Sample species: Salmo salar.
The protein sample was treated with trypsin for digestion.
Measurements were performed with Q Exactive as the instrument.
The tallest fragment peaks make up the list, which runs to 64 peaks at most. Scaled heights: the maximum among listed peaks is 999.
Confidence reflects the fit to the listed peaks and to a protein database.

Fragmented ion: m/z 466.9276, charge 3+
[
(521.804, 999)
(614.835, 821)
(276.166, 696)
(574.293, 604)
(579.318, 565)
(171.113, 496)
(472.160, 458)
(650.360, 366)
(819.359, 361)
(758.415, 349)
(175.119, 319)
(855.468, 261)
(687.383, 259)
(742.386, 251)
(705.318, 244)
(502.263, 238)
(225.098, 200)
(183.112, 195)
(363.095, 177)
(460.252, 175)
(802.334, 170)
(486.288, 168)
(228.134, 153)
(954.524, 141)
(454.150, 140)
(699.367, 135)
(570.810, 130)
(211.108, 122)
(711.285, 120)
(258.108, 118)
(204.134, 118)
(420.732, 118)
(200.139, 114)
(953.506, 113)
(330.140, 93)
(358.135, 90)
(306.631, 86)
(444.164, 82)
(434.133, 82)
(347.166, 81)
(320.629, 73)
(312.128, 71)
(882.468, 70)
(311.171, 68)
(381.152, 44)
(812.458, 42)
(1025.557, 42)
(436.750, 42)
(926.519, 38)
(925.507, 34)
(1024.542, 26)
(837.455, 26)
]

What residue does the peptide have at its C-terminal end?
R, that is, arginine.

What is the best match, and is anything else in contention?
* VAAN(deam)AVITRPETR - 0.99

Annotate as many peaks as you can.
y9^2+ at 521.804, y11^2+ at 614.835, y2 at 276.166, y10^2+ at 579.318, b2 at 171.113, y12^2+ at 650.360, y1 at 175.119, y7-NH3 at 855.468, y6-NH3 at 742.386, y4 at 502.263, y8^2+ at 486.288, int AAN(deam) at 258.108, y7^2+ at 436.750

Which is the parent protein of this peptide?
Serotransferrin (LOC106599563, A0A1S3R1U4), residues 589 to 601.

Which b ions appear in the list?
b2.

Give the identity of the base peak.
Peak m/z 521.804 -> y9^2+: the last 9 residues (AVITRPETR), charge 2+.